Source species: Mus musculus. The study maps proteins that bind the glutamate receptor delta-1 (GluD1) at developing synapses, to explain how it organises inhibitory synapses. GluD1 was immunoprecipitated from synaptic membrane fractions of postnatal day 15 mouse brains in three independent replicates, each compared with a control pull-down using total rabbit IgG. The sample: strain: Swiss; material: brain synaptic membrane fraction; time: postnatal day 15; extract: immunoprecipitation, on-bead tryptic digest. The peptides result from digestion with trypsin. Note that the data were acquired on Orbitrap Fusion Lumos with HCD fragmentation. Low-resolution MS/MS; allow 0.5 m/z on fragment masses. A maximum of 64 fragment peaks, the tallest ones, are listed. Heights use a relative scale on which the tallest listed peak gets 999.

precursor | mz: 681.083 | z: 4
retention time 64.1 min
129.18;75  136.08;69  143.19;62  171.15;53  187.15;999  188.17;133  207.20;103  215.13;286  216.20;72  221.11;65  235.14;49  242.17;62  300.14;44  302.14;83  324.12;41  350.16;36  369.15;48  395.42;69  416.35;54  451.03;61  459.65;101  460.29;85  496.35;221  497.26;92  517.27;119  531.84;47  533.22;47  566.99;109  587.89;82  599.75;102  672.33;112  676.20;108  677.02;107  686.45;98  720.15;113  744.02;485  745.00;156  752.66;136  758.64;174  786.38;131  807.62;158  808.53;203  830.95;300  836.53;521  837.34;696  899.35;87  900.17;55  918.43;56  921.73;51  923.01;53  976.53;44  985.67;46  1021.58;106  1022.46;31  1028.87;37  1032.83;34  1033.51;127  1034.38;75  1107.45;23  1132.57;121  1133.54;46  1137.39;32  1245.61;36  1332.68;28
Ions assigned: 187.15 -> a2; 744.02 -> y14++; 830.95 -> b23+++; 215.13 -> b2 or y2-NH3; 496.35 -> y14+++; 758.64 -> y21+++; 786.38 -> b15-H2O++; 1033.51 -> y9; 1132.57 -> y10; 517.27 -> y9++; 720.15 -> y20+++; 566.99 -> y10++; 459.65 -> y8++; 302.14 -> b3; 1034.38 -> y9 isotope; 395.42 -> y7++; 918.43 -> y8; 921.73 -> y17++; 985.67 -> y18++; 1133.54 -> y10 isotope; 1137.39 -> y21++; 1107.45 -> b10
Top hit: TLSFDTSKLNQPGSIVDEGEHSFGR
Probability: 99%
Modifications: none
Bonds covered: 12 of 24
Observed mass: 2720.303 Da
Order not shown by the fragments: T1-S3, T6-S7, L9-N10, P12-I15, G19-F23, G24-R25